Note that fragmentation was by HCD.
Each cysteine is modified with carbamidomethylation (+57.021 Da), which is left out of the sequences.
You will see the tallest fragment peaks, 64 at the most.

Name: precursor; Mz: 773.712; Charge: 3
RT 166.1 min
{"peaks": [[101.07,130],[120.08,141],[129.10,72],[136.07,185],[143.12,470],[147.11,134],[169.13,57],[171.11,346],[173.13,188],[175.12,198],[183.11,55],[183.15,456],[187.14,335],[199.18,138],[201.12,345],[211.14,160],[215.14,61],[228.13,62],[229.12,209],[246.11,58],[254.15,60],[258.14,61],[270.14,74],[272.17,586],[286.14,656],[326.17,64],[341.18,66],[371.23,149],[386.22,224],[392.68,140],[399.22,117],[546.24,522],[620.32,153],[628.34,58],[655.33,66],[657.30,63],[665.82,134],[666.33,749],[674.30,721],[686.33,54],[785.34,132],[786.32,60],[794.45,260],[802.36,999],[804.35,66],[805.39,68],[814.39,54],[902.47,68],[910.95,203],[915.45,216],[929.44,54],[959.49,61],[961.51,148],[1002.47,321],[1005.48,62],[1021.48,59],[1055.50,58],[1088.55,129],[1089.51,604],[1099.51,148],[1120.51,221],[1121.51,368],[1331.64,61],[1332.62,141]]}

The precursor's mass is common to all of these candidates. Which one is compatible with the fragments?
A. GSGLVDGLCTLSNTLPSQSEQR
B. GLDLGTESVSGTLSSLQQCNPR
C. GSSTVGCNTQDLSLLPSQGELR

Choice B, GLDLGTESVSGTLSSLQQCNPR. b and y ions that find a matching peak: 1 for A, 13 for B and 1 for C.

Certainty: confident
Explained peaks: 175.12 y1 | 272.17 y2 | 386.22 y3 | 546.24 y4 | 674.30 y5 | 802.36 y6 | 915.45 y7 | 1002.47 y8 | 1089.51 y9 | 171.11 b2 | 286.14 b3 | 399.22 b4 | 686.33 b7 | 785.34 y6-NH3 | 143.12 a2 | 258.14 a3 | 371.23 a4 | 173.13 int(LS-CO) | 183.11 int(LS-H2O) | 187.14 int(TL-CO) | 201.12 int(LS) | 215.14 int(TL) | 229.12 int(LD) | 246.11 int(SGT) | 101.07 imm. Q